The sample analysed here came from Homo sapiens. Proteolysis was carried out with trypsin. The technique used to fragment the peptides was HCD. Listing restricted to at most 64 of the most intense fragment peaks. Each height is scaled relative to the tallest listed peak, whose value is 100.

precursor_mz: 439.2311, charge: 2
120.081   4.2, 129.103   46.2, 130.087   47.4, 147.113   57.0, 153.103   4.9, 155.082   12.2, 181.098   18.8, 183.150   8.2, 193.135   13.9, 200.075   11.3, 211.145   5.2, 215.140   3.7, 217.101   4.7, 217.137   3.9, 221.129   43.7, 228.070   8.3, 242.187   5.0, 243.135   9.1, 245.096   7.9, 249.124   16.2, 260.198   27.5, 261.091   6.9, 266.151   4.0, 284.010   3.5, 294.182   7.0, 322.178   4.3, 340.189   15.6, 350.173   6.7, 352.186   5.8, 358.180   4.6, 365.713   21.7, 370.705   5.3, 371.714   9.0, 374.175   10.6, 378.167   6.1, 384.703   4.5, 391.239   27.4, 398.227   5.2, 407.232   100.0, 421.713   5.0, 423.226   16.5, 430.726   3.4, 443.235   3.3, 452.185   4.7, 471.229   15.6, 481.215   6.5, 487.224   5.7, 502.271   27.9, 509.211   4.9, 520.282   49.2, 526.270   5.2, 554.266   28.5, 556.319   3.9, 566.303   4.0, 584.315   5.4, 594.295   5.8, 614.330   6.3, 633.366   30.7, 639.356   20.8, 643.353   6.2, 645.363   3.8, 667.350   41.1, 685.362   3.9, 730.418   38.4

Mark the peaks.
129.103: y1-H2O; 130.087: y1-NH3; 147.113: y1; 181.098: b2-CH4SO; 217.101: a2; 242.187: y2-H2O; 245.096: b2; 260.198: y2; 294.182: b3-CH4SO; 322.178: PLE-H2O internal; 340.189: PLE internal; 358.180: b3; 365.713: y6²⁺; 374.175: LEM internal; 391.239: y3; 407.232: parent-CH4SO²⁺; 423.226: b4-CH4SO; 471.229: PLEM internal; 487.224: b4; 502.271: y4-H2O; 520.282: y4; 554.266: b5-CH4SO; 584.315: PLEML internal; 633.366: y5; 667.350: b6-CH4SO; 730.418: y6

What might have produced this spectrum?
M(ox)PLEMLK, high, 99%

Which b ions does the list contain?
b2, b3 and b4.

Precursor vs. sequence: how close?
Taking 439.2297 as the calculated m/z, the error equals +3.1 ppm.

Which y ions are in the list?
y1, y2, y3, y4, y5 and y6.

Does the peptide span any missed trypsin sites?
None.